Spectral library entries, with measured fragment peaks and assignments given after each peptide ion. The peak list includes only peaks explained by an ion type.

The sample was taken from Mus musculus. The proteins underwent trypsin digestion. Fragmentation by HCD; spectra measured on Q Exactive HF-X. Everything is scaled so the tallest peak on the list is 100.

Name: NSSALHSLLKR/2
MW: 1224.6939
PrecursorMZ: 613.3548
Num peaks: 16
86.097 43 imm(L/I)
87.056 8 a1
110.072 23 imm(H)
175.119 100 y1
202.082 23 b2
303.213 5 y2
342.140 19 b4-H2O
360.152 11 b4
377.242 9 y6 2+
416.300 4 y3
433.782 5 y7 2+
469.301 6 y8 2+
604.845 26 precursor-NH3 2+
753.473 34 y6
866.558 13 y7
937.594 6 y8
Estimated probability: 99%

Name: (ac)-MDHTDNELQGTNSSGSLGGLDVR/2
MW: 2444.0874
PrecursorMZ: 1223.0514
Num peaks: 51
175.119 18 y1
225.098 3 int. DH-CO
253.092 3 int. DH
257.160 2 y2-NH3
274.187 100 y2
354.138 3 int. DHT
389.214 9 y3
398.148 10 a3
426.143 23 b3
499.195 4 a4
502.299 3 y4
509.179 2 b4-H2O
527.191 20 b4
559.319 7 y5
616.341 23 y6
624.207 5 b5-H2O
642.218 18 b5
729.424 8 y7
738.246 2 b6-H2O
756.260 14 b6
816.456 6 y8
857.304 5 a7
873.478 12 y9
885.302 35 b7
960.510 10 y10
970.393 5 a8
981.360 3 b8-NH3
998.386 27 b8
1047.540 12 y11
1070.503 6 y21-NH3 2+
1079.011 10 y21 2+
1126.444 26 b9
1161.584 13 y12
1183.473 6 b10
1214.536 58 precursor-NH3 2+
1302.639 3 y14-NH3
1319.654 45 y14
1398.557 5 b12
1430.687 10 y15-NH3
1447.711 24 y15
1485.594 3 b13
1560.796 18 y16
1671.836 2 y17-H2O
1689.845 7 y17
1716.674 2 b16
1786.870 2 y18-NH3
1803.882 12 y18
1829.767 3 b17
1886.789 3 b18
1918.917 11 y19
2019.960 11 y20
Estimated probability: 99%